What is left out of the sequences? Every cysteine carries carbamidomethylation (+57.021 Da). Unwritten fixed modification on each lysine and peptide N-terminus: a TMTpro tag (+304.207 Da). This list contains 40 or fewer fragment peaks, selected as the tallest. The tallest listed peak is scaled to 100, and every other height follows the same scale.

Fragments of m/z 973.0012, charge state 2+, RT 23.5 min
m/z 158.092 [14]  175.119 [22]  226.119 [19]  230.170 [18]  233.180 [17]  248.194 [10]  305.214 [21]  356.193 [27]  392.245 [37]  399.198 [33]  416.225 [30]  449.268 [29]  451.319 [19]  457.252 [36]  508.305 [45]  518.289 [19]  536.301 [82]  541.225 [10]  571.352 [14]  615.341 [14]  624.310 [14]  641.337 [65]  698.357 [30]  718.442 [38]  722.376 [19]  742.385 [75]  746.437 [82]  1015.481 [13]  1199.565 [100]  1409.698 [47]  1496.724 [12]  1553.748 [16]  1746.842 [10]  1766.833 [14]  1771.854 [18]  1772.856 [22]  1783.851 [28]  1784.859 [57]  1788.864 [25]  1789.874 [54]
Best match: SGSPLPSGSETPQPSGR
Probability correct: 0.99
Lower-ranked matches: none in contention
Mods: only the fixed ones
Elemental formula: C75[13C]7H134N22[15N]2O30
Error: +0.3 ppm
Share of listed intensity explained: 66%
Bond coverage: 9 of 16
Species: Rattus norvegicus
Neutral mass: 1943.988 Da
Order taken from the database: P4-L5, P6-S7, G8-E10, P12-Q13, P14-G16
Explained peaks: y_1+ at 175.119, y_4+ at 416.225, y_6+ at 641.337, y_7+ at 742.385, y_10+ at 1015.481, y_12+ at 1199.565, y_14+ at 1409.698, y_15+ at 1496.724, y_16+ at 1553.748, b_1+ at 392.245, b_2+ at 449.268, b_3+ at 536.301, b_5+ at 746.437, y_1-NH3+ at 158.092, y_4-NH3+ at 399.198, y_6-NH3+ at 624.310, b_3-H2O+ at 518.289, b_4-H2O+ at 615.341, a_3+ at 508.305, a_5+ at 718.442, int(PQ) at 226.119, cleaved tag at 305.214

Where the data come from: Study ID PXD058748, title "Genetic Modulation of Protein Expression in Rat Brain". Origin (species): Rattus norvegicus. Experimental condition: material: whole brain. Digest: trypsin. The measurements used Orbitrap Fusion as the mass spectrometer and HCD for fragmentation.